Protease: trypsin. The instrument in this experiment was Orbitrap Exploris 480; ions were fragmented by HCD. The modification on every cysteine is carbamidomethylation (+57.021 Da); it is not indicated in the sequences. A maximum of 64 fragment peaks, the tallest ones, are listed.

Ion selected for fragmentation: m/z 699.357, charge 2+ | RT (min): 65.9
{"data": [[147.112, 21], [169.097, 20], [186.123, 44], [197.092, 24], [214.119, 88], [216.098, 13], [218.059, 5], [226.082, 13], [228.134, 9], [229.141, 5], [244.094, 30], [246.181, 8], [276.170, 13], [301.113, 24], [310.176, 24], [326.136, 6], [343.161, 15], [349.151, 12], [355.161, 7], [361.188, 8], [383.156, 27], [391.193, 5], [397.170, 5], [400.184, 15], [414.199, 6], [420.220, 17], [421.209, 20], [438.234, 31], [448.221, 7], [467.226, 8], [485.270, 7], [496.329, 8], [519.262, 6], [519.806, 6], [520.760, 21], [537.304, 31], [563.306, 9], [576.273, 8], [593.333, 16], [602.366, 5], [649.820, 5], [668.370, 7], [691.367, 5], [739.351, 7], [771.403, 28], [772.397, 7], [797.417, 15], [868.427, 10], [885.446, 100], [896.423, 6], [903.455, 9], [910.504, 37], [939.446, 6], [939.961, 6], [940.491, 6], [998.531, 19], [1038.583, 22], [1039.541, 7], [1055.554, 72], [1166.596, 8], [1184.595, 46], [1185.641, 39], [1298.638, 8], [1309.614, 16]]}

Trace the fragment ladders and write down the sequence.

At charge 2+, a precursor m/z of 699.357 gives a neutral mass of 1396.699 Da.

The y ladder begins at 19.018 (water plus a proton) and is read from the C-terminus:
y1 147.112: +128.094 = K
y2 310.176: +163.064 = Y
y3 438.234: +128.058 = Q
y4 537.304: +99.070 = V
y6 771.403: +234.099 = tentatively A + Y, or F + S, or H + P, order unknown
y7 885.446: +114.043 = N
y8 998.531: +113.085 = L/I
y9 1055.554: +57.023 = G
y10 1184.595: +129.041 = E
y11 1298.638: +114.043 = N
Mass difference, last y ion to MH+: 99.07 = V

Starting from a proton (1.007), the b series reads from the N-terminus:
b2 214.119: +213.112 = tentatively G + R, or N + V, order unknown
b3 343.161: +129.042 = E
b4 400.184: +57.023 = G

Putting the steps together: VNEGLN(234.099 Da)VQYK. This is not a full sequence. L is written for L/I.

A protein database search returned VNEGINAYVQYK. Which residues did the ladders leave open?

The gap of 234.099 is AY, calculated 234.100.
Whole peptide: calculated 1396.699 Da, measured 1396.699.

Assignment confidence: confident
Identified fragments: y1 147.11, a2 186.12, b2-NH3 197.09, b2 214.12, int(NE-CO) 216.10, int(NE-H2O) 226.08, int(IN) 228.13, int(NE) 244.09, int(NEG) 301.11, y2 310.18, b3-NH3 326.14, b3 343.16, int(NAY) 349.15, b4-NH3 383.16, b4 400.18, int(NEGI) 414.20, y3-NH3 421.21, y3 438.23, int(NAYV) 448.22, y4 537.30, y11++ 649.82, y6 771.40, y7-NH3 868.43, y7 885.45, y8 998.53, y9 1055.55, y10 1184.60, y11 1298.64